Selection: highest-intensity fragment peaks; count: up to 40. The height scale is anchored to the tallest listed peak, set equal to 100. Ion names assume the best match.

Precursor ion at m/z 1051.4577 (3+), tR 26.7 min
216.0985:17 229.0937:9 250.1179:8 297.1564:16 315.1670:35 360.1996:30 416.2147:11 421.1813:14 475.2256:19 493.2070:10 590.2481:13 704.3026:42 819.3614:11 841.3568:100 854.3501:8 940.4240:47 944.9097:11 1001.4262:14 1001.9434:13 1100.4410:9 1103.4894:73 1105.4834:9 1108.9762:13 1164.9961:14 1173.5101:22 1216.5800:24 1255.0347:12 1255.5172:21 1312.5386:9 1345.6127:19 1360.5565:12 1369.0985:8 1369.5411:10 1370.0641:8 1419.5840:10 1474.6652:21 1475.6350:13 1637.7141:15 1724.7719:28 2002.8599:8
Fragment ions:
360.20 y3+ +NAR
475.23 y4+ +D
590.25 y5+ +D
704.30 y6+ +N
841.36 y7+ +H
421.18 y7++
940.42 y8+ +V
1103.49 y9+ +Y
1216.58 y10+ +I
1345.61 y11+ +E
1474.67 y12+ +E
1637.71 y13+ +Y
819.36 y13++
1724.77 y14+ +S
1001.43 y16++ +NY
1108.98 y18++ +NT
1173.51 y19++ +E
1255.03 y20++ +Y
1369.10 y22++ +NN
1419.58 y23++ +T
315.17 b3+ +NSL
416.21 b4+ +T
854.35 y14-NH3++
1165.00 y19-NH3++
1360.56 y22-NH3++
297.16 b3-H2O+
216.10 int(TN)
229.09 int(NN)
493.21 int(TNNY)
Best match: NSLTNNYENTNYSYEEIYVHNDDNAR
Assignment confidence: 99%
Mods: none | Chemical formula: C133H190N38O52 | Theoretical neutral mass: 3151.3391 Da | Mass error: +3.8 ppm | Intensity explained: 85% | Cleavages seen: 18 of 25 | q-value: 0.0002 | Observed mass: 3151.351 Da | Order not shown by the fragments: N1-L3, N9-T10, N11-Y12, N24-R26

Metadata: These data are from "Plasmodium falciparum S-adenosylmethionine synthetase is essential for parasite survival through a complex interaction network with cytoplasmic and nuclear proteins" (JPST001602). Recorded for this sample: organism: Plasmodium falciparum; strain: NF54; extract: streptavidin pull-down of biotinylated proteins; method: nanoLC-MS/MS Orbitrap Exploris 480 DDA positive mode. The digesting enzyme was trypsin. The method of fragmentation was HCD.